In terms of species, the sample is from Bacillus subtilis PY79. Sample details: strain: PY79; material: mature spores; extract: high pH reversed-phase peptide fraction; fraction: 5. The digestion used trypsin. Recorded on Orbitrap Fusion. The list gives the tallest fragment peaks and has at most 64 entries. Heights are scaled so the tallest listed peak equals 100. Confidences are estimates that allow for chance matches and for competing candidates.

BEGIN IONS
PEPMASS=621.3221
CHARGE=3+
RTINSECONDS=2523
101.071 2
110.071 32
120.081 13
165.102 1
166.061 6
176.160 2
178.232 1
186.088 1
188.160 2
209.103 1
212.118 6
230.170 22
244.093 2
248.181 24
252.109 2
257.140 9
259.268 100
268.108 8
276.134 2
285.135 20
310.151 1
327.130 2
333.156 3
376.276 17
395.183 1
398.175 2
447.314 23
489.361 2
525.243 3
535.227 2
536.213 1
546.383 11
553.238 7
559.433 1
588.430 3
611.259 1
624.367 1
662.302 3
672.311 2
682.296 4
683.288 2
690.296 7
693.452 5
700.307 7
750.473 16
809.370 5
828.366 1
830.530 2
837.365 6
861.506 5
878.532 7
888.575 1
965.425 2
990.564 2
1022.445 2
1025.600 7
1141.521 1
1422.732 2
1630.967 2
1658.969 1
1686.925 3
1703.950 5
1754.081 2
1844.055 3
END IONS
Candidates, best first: {"FHNETAHFQGFVAK(+229.16)": 0.99}
Modifications: a TMT 6/10/11-plex tag on K14
Formula: C84[13C]4H125N22[15N]O22
Mass error: -1.6 ppm
Protein match: Putative monooxygenase YcnE (ycnE, P94425)
Taxon: Bacillus subtilis
Neutral mass: 1860.944 Da
What each peak is: imm. H at 110.07, y2 at 447.31, whole tag at 230.17, b2 at 285.14, y1 at 376.28, y5 at 750.47, imm. F at 120.08, y3 at 546.38, a2 at 257.14, b6 at 700.31, y6 at 878.53, y7 at 1025.60, b7 at 837.37, y6-NH3 at 861.51, a7 at 809.37, y4 at 693.45, b6-H2O at 682.30, internal-FQG at 333.16, internal-HN at 252.11, imm. Q at 101.07, internal-NE at 244.09, a6 at 672.31, internal-FQ at 276.13, internal-TAH at 310.15, internal-AH at 209.10, b5-H2O at 611.26, internal-QG at 186.09